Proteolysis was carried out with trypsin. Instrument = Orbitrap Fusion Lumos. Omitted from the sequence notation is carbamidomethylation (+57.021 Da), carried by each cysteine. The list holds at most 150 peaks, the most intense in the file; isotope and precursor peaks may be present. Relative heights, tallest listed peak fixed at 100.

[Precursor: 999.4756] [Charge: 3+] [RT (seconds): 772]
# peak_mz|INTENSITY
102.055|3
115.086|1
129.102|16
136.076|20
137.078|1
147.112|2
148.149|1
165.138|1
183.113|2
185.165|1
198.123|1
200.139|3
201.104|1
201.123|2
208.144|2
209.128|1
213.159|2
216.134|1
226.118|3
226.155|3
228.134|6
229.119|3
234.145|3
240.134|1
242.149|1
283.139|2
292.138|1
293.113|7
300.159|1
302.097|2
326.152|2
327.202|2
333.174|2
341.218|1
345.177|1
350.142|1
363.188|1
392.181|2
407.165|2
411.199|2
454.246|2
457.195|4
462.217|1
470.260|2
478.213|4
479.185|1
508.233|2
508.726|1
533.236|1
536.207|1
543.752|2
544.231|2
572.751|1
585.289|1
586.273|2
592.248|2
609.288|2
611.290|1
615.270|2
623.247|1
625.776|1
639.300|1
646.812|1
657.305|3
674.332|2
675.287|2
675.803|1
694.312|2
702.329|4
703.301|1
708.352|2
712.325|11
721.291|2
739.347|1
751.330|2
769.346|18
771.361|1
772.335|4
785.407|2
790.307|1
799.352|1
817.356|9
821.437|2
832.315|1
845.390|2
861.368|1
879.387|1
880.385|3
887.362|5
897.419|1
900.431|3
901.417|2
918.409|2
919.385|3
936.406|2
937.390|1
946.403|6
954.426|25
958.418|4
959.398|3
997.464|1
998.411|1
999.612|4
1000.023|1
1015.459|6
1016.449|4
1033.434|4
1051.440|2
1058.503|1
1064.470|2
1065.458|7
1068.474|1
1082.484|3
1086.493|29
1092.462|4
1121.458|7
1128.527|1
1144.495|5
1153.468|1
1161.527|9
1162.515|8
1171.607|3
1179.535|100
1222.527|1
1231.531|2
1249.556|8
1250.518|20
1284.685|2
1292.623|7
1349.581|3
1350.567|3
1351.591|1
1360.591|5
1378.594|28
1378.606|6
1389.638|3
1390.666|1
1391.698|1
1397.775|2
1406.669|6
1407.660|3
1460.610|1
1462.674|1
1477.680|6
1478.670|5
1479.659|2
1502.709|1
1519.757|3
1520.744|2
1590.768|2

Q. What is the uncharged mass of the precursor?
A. In daltons, 2995.405, from (m/z − 1.00728) × 3.

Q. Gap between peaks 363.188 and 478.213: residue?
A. The observed gap, 115.025, agrees with the residue mass of aspartate (D), 115.027.

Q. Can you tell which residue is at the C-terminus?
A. Lysine (K)

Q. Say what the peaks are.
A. 102.055: immonium E | 129.102: y1-H2O | 136.076: immonium Y | 137.078: immonium Y iso1 | 147.112: y1 | 183.113: SI-H2O internal | 185.165: VL-CO internal | 198.123: PQ-CO internal | 200.139: LN-CO internal | 201.123: SI internal | 208.144: b2-H2O | 209.128: b2-NH3 | 213.159: VL internal | 216.134: y2-H2O | 226.118: PQ internal | 226.155: b2 | 228.134: LN internal | 234.145: y2 | 283.139: PQG internal | 292.138: GPH internal | 293.113: YE internal | 302.097: DDA internal | 326.152: PPM internal | 327.202: VLN internal | 341.218: LNL internal | 345.177: y3-H2O | 363.188: y3 | 392.181: YEV internal | 407.165: GPHD internal | 411.199: PQGQ internal | 454.246: b4 | 457.195: PPMM internal | 478.213: y4 | 479.185: PHDE internal | 508.233: b9(2+) | 533.236: y10-NH3(2+) | 543.752: b10(2+) | 585.289: b5 | 615.270: y5 | 646.812: y12(2+) | 675.287: PMMSID internal | 694.312: y6-H2O | 712.325: y6 | 739.347: b13(2+) | 751.330: y7-H2O | 769.346: y7 | 785.407: b7 | 879.387: y8-H2O | 880.385: y8-NH3 | 900.431: b8 | 936.406: y9-H2O | 937.390: y9-NH3 | 954.426: y9 | 1015.459: b9 | 1058.503: a10 | 1064.470: y10-H2O | 1065.458: y10-NH3 | 1068.474: b10-H2O | 1082.484: y10 | 1086.493: b10 | 1161.527: y11-H2O | 1162.515: y11-NH3 | 1179.535: y11 | 1249.556: b11 | 1292.623: y12 | 1360.591: b12-H2O | 1378.606: b12 | 1389.638: y13-NH3 | 1406.669: y13 | 1477.680: b13 | 1502.709: y14-NH3 | 1519.757: y14 | 1590.768: b14

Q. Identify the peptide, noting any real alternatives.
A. KPPMMSIDDAYEVLNLPQGQGPHDESK, near certain, 99%
Likely interfering peptide: VEANSTLLNVHIVFEGEK [z=2] - 229.119: b2 | 462.217: y4 | 609.288: y5 | 708.352: y6 | 821.437: y7 | 1171.607: y10 | 1397.775: y12